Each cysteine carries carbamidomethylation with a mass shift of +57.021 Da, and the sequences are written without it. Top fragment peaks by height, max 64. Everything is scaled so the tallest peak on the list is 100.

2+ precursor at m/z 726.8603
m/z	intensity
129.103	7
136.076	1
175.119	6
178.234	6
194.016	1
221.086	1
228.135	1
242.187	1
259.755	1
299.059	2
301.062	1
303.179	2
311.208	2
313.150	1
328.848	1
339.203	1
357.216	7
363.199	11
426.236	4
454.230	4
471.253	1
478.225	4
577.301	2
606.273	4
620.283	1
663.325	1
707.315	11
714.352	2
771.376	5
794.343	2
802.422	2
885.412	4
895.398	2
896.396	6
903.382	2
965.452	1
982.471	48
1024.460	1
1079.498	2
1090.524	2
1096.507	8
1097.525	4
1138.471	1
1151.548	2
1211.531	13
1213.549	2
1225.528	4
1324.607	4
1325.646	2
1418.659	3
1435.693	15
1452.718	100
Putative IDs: {"KLDNPNGHVDTSR": "99%"}
Mods: none
Formula: C59H97N21O22
Error: -3.9 ppm
Intensity explained: 71%
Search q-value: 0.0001
From protein: Protein 4.1 homolog isoform X1 (LOC113494423, A0A7E5VJS5)
Species: Trichoplusia ni
Peak identities:
  175.119 y(1)
  242.187 b(2)
  339.203 b(3)-H2O
  357.216 b(3)
  363.199 y(3)
  454.230 b(4)-NH3
  471.253 b(4)
  478.225 y(4)
  577.301 y(5)
  606.273 y(11)++
  714.352 y(6)
  771.376 y(7)
  885.412 y(8)
  965.452 y(9)-NH3
  982.471 y(9)
  1079.498 y(10)-NH3
  1090.524 b(10)
  1096.507 y(10)
  1211.531 y(11)
  1324.607 y(12)
  1452.718 p

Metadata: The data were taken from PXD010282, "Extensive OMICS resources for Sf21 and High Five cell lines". Species listed for the study: Spodoptera frugiperda and Trichoplusia ni. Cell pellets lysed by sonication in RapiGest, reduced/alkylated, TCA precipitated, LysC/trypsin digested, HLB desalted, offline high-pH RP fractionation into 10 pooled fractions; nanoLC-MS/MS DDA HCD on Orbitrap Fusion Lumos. Recorded for this sample: strain: High Five; material: cells; extract: tryptic peptides, high pH reversed-phase prefractionated; method: MaxQuant Andromeda peak list, HCD FTMS. Peptides were generated by digestion with trypsin. Where isotope peaks gave a fragment's charge, it was converted to its singly charged m/z.